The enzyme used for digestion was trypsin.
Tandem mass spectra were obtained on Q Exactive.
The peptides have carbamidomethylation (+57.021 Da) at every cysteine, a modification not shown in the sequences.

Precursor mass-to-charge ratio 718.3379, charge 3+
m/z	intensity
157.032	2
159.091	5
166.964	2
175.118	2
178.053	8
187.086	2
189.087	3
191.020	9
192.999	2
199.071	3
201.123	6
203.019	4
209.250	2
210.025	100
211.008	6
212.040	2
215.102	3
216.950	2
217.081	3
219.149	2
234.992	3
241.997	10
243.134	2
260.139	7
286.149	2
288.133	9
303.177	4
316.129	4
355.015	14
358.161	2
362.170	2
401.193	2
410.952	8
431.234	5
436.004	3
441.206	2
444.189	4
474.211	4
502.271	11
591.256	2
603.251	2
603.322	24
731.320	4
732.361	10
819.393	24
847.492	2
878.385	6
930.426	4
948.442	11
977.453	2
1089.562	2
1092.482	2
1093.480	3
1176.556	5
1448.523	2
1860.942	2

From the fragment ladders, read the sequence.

Precursor m/z 718.3379, charge 3+, neutral mass 2151.992 Da.

y-ion ladder, read starting at the C-terminus, from H2O plus a proton (19.018):
y1 175.118: +156.100 = R
y2 303.177: +128.059 = Q
y3 431.234: +128.057 = Q
y4 502.271: +71.037 = A
y5 603.322: +101.051 = T
y6 732.361: +129.039 = E
y7 819.393: +87.032 = S
y8 948.442: +129.049 = E
y10 1176.556: +228.114 = a gap that may be D + L/I, or E + V (this step gives no order)
Difference between MH+ and the last y ion: 976.44 = unidentified residues

For the b series, read from the N-terminus and start from a proton (1.007):
b2 288.133: +287.126 = a gap that may be M + R, or T + W (this step gives no order)
b3 474.211: +186.078 = W
b4 603.251: +129.040 = E
b5 731.320: +128.069 = Q
b6 878.385: +147.065 = F
b7 977.453: +99.068 = V
b8 1092.482: +115.029 = D

Between the cleavages of b 1092.482 and y 948.442, by the precursor mass: 113.08 = L/I

Reading, N- to C-terminus: (287.126 Da)WEQFVDLESETAQQR (unresolved stretches are given as masses). Any L could be I.

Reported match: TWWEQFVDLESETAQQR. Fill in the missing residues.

287.126 = TW (calculated 287.127)
The peptide's calculated mass is 2151.986 Da.

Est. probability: 99%
Ions assigned: 603.322: y5 | 819.393: y7 | 502.271: y4 | 948.442: y8 | 732.361: y6 | 288.133: b2 | 260.139: a2 | 878.385: b6 | 431.234: y3 | 1176.556: y10 | 159.091: W immonium | 930.426: y8-H2O | 444.189: internal WEQ | 474.211: b3 | 303.177: y2 | 731.320: b5 | 362.170: internal FVD | 1092.482: b8 | 286.149: y2-NH3 | 603.251: b4 | 977.453: b7 | 591.256: internal WEQF | 401.193: y7-H2O 2+ | 358.161: internal DLE | 175.118: y1